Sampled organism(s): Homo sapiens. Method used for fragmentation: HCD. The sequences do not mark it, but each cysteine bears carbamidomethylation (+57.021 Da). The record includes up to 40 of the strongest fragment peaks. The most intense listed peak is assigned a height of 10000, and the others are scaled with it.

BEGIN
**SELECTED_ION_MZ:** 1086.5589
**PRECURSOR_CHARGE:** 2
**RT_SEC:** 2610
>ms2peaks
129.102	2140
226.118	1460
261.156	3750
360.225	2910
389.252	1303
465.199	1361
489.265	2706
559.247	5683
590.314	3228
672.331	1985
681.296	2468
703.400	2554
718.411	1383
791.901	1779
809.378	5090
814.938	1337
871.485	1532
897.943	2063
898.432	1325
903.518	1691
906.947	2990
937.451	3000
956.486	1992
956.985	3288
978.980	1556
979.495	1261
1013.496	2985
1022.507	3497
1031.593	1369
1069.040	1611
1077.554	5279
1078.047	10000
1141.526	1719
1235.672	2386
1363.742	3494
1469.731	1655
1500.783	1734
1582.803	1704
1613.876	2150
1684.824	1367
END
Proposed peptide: KSGGGGDIHQGFQSLLTEVNK
Assignment confidence: 99%
PTMs: none | Explained intensity: 85% | Precursor neutral mass: 2171.103 Da | Stretches of unproven order: G3-D7, G11-F12, S14-L15
Assignments: 129.102 (y1-H2O), 261.156 (y2), 360.225 (y3), 489.265 (y4), 559.247 (b7), 590.314 (y5), 672.331 (b8), 703.400 (y6), 791.901 (b16^2), 809.378 (b9), 897.943 (b18-H2O^2), 898.432 (b18-NH3^2), 903.518 (y8), 906.947 (b18^2), 937.451 (b10), 956.486 (b19^2), 956.985 (b19^2 iso1), 978.980 (y19^2), 1013.496 (b20^2), 1022.507 (y20^2), 1031.593 (y9), 1077.554 (precursor-H2O^2), 1078.047 (precursor-NH3^2), 1141.526 (b12), 1235.672 (y11), 1363.742 (y12), 1469.731 (b15), 1500.783 (y13), 1582.803 (b16), 1613.876 (y14)